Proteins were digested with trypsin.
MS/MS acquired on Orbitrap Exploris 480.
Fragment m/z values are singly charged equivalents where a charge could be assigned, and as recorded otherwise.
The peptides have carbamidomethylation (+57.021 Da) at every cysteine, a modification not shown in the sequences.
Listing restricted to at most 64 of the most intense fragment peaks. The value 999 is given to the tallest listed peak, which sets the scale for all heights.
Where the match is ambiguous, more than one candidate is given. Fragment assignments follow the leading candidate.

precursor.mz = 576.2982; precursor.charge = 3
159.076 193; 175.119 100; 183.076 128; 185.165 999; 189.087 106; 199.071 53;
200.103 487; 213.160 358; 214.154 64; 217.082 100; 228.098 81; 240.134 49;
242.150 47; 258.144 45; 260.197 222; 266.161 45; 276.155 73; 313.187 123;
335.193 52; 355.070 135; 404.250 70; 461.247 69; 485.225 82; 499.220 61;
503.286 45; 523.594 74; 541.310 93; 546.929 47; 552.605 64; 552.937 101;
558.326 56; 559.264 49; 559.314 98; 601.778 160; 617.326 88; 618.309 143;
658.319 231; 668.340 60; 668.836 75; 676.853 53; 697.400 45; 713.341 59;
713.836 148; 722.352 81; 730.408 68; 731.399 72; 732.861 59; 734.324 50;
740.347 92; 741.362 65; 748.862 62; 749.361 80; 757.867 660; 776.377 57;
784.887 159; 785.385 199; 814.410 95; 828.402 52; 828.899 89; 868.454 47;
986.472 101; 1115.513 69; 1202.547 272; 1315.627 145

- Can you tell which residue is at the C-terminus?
  K, lysine.

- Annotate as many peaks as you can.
  276.155 [y2] | 404.250 [y3] | 541.310 [y4] | 697.400 [y5] | 986.472 [y7] | 1115.513 [y8] | 1202.547 [y9] | 601.778 [y9^2] | 1315.627 [y10] | 658.319 [y10^2] | 722.352 [y11^2] | 757.867 [y12^2] | 814.410 [y13^2] | 213.160 [b2] | 258.144 [y2-H2O] | 485.225 [y7-NH3^2] | 713.341 [y11-H2O^2] | 713.836 [y11-NH3^2] | 748.862 [y12-H2O^2] | 185.165 [a2] | 189.087 [internal SE-CO] | 199.071 [internal SE-H2O] | 200.103 [internal AQ] | 214.154 [internal QL-CO] | 217.082 [internal SE] | 242.150 [internal QL] | 266.161 [internal HK] | 313.187 [internal IAQ] | 749.361 [y12-H2O^2+i]

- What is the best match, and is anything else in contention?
  VIAQLSECEK(fo)HKEK 90%